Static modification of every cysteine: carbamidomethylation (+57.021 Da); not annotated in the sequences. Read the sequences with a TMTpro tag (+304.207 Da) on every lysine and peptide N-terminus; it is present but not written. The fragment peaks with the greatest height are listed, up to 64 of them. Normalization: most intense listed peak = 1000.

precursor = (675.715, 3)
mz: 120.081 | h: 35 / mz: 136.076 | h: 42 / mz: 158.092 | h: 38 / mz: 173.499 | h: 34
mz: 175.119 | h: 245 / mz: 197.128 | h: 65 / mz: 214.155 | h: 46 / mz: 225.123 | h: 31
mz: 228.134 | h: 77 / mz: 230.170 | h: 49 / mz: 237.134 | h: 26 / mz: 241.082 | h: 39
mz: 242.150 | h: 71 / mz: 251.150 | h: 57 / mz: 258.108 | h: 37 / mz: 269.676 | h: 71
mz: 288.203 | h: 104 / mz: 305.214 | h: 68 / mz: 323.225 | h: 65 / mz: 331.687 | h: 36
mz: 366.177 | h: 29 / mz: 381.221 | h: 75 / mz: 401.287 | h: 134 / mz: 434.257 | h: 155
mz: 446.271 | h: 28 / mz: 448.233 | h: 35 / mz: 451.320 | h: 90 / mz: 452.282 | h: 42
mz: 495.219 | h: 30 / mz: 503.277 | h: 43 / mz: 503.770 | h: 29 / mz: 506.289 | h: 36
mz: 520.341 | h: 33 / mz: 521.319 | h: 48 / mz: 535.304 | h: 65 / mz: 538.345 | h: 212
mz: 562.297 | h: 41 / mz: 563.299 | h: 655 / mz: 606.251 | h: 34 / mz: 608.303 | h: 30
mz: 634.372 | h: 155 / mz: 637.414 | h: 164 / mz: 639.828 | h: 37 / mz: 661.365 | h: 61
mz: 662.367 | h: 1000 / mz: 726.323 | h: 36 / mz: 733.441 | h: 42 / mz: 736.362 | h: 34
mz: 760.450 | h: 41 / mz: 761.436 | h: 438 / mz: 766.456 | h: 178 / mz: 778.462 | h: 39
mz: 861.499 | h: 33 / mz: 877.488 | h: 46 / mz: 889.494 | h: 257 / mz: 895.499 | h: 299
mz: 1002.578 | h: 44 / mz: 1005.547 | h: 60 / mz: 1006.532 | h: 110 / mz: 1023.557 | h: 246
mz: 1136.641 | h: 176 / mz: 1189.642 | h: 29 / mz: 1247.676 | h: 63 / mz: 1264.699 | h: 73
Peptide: EEVVQLQEEVHLLR (very strong, 99%)
Modified residues: only the fixed ones
Calculated mass: 2024.1227 Da
Cleavages seen: 13 of 13
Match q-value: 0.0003
From protein: Kazrin (Kazn, Q5FWS6)
Position in protein: 85-98
Organism: Rattus norvegicus
Measured neutral mass: 2024.123 Da
Identified fragments: 158.092 = y1-NH3, 175.119 = y1, 214.155 = int. QL-CO, 228.134 = int. VQ, 237.134 = int. VH, 242.150 = int. QL, 251.150 = int. HL, 258.108 = int. QE, 269.676 = y4++, 288.203 = y2, 305.214 = whole tag, 366.177 = int. EVH, 401.287 = y3, 434.257 = b1, 495.219 = int. EEVH, 503.277 = y8-H2O++, 503.770 = y8-NH3++, 521.319 = y4-NH3, 535.304 = a2, 538.345 = y4, 563.299 = b2, 634.372 = a3, 637.414 = y5, 662.367 = b3, 733.441 = a4, 761.436 = b4, 766.456 = y6, 861.499 = a5, 877.488 = y7-H2O, 889.494 = b5, 895.499 = y7, 1002.578 = b6, 1005.547 = y8-H2O, 1006.532 = y8-NH3, 1023.557 = y8, 1136.641 = y9, 1247.676 = y10-NH3, 1264.699 = y10

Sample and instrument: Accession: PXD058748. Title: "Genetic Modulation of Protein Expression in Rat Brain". Sample from Rattus norvegicus. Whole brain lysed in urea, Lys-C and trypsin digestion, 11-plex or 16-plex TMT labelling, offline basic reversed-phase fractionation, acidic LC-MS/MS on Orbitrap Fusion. Sample conditions: material: whole brain. The protein sample was treated with trypsin for digestion. MS/MS on Orbitrap Fusion, fragmentation by HCD.